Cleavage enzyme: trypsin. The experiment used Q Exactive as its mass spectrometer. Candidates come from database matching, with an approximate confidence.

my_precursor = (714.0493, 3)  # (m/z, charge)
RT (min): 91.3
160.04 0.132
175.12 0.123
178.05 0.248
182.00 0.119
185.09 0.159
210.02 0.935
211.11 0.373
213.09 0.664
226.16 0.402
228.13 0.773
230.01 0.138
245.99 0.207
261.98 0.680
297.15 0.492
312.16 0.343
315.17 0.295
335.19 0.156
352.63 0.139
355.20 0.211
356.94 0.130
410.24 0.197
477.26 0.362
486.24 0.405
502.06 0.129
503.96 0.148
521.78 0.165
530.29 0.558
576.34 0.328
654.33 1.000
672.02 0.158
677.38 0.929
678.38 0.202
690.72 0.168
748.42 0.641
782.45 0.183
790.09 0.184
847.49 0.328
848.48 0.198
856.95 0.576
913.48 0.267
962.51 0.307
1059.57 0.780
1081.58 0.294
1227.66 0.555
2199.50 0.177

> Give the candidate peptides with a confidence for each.
1. VQSIPKQ[Deamidated]MPAPDVATVAATSK [high]

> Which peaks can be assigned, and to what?
mz,ion
185.09,internal-PD-CO
211.11,b2-NH3
213.09,internal-PD
226.16,internal-PK
228.13,b2
297.15,b3-H2O
312.16,internal-PDV
315.17,b3
335.19,y3
355.20,internal-PKQ[Deamidated]
410.24,b4-H2O
477.26,y5
486.24,internal-PKQ[Deamidated]M
521.78,y11-NH3 2+
530.29,y11 2+
576.34,y6
654.33,internal-PKQ[Deamidated]MPA
677.38,y7
748.42,y8
782.45,b7
847.49,y9
856.95,y17 2+
913.48,b8
962.51,y10
1059.57,y11
1081.58,b10
1227.66,y13

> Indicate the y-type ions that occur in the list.
y3, y5, y6, y7, y8, y9, y10, y11, y13 and y17.

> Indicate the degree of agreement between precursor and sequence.
Using the theoretical m/z of 714.0488, one obtains an error of +0.7 ppm.

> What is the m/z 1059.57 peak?
m/z: 1059.57 | Ion: y11 | Description: the last 11 residues (PDVATVAATSK), charge 1+

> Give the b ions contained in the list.
b2, b3, b7, b8 and b10.